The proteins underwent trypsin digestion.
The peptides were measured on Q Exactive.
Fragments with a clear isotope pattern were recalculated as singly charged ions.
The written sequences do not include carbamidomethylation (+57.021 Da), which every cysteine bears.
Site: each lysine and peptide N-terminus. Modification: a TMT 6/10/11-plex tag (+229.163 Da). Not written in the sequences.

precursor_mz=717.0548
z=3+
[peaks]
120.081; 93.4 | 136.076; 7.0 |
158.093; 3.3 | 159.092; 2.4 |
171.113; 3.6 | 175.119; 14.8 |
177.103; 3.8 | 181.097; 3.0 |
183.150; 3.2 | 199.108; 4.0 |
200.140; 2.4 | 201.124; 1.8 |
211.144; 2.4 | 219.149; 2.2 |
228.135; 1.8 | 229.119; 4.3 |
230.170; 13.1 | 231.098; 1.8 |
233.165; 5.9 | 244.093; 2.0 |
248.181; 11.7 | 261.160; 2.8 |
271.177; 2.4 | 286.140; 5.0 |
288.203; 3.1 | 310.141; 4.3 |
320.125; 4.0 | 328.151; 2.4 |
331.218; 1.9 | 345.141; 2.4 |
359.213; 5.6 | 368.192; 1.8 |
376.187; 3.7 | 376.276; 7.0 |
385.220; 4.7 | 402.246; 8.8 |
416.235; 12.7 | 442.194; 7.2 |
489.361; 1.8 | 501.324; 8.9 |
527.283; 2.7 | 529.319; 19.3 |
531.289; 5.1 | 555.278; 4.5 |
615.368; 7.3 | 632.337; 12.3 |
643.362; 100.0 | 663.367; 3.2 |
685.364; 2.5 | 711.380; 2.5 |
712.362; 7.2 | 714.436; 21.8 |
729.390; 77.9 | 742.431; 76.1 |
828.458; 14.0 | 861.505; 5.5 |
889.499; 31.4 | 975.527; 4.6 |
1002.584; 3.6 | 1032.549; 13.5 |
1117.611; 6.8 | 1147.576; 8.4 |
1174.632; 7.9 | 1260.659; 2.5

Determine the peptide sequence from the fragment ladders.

Converting the precursor at m/z 717.0548 (3+) to neutral mass gives 2148.143 Da.

The y ions, taken from the C-terminus, build up from water plus a proton (19.018):
y1 175.119: +156.101 = R
y2 288.203: +113.084 = L/I
y3 402.246: +114.043 = N
y4 531.289: +129.043 = E
y5 632.337: +101.048 = T
y6 729.390: +97.053 = P
y7 828.458: +99.068 = V
y8 975.527: +147.069 = F
y9 1032.549: +57.022 = G
y10 1147.576: +115.027 = D
y11 1260.659: +113.083 = L/I
Subtract the last y ion from the whole peptide (MH+): 888.49 = unidentified residues

b series from the N-terminal end, starting value H+ (1.007):
b1 359.213: +358.206 = E with the terminal +229.16
b2 416.235: +57.022 = G
b3 529.319: +113.084 = L/I
b4 643.362: +114.043 = N
b5 742.431: +99.069 = V
b6 889.499: +147.068 = F
b7 1002.584: +113.085 = L/I
b8 1117.611: +115.027 = D
b9 1174.632: +57.021 = G

The spectrum is assigned to EGINVFLDGFVPTENLR, calculated mass 2148.142 Da. These steps cannot tell L from I.

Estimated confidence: 0.99
Fragment matches: {"Imm-F": 120.081, "y1-NH3": 158.093, "int. GI": 171.113, "y1": 175.119, "int. PT-H2O": 181.097, "int. PT": 199.108, "int. IN-CO": 200.140, "int. LD-CO": 201.124, "int. IN": 228.135, "int. LD": 229.119, "intact tag": 230.170, "int. TE": 231.098, "int. FL-CO": 233.165, "int. EN": 244.093, "int. FL": 261.160, "y2-NH3": 271.177, "int. LDG": 286.140, "y2": 288.203, "int. PTE-H2O": 310.141, "int. DGF": 320.125, "int. PTE": 328.151, "a1": 331.218, "int. TEN": 345.141, "b1": 359.213, "int. FLD": 376.187, "y3-NH3": 385.220, "y3": 402.246, "b2": 416.235, "int. PTEN": 442.194, "a3": 501.324, "b3": 529.319, "y4": 531.289, "int. PTENL": 555.278, "a4": 615.368, "y5": 632.337, "b4": 643.362, "prec-NH3+++": 711.380, "y6-NH3": 712.362, "a5": 714.436, "y6": 729.390, "b5": 742.431, "y7": 828.458, "a6": 861.505, "b6": 889.499, "y8": 975.527, "b7": 1002.584, "y9": 1032.549, "b8": 1117.611, "y10": 1147.576, "b9": 1174.632, "y11": 1260.659}